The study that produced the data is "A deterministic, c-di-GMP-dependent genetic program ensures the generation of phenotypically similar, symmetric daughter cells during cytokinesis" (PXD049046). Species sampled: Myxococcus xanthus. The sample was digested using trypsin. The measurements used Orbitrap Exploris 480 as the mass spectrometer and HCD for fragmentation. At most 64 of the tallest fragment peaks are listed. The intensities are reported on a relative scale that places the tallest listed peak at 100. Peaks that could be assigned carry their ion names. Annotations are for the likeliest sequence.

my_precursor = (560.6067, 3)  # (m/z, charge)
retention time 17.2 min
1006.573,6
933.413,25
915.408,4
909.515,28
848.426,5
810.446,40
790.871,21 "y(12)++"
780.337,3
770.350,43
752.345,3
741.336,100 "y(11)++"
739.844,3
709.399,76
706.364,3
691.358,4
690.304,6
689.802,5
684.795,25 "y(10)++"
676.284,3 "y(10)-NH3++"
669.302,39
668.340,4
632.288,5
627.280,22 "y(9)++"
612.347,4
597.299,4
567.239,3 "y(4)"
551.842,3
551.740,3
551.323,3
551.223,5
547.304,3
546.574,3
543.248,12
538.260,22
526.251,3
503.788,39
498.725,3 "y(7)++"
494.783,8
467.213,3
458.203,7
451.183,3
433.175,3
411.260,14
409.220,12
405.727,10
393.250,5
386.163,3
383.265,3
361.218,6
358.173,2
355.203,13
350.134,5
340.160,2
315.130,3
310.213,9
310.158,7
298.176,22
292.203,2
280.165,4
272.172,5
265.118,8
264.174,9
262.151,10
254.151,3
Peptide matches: {"VVIDQERC[Carbamidomethyl]IMC[Carbamidomethyl]TR": "99%"}
Modified residues: carbamidomethylation on C8 and carbamidomethylation on C11; Chemical formula: C67H118N22O22S3; Calculated monoisotopic mass: 1678.7953 Da; Mass error: +1.8 ppm; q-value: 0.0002; Precursor neutral mass: 1678.798 Da; Order not fixed by the main ion series: Q5-E6, R7-I9, M10-R13
Looks chimeric with: GEYTMEFSR, 2+, precursor 560.24. Ions: 262.15 [y(2)], 350.13 [b(3)], 409.22 [y(3)], 451.18 [b(4)], 538.26 [y(4)], 669.30 [y(5)], 770.35 [y(6)], 933.41 [y(7)]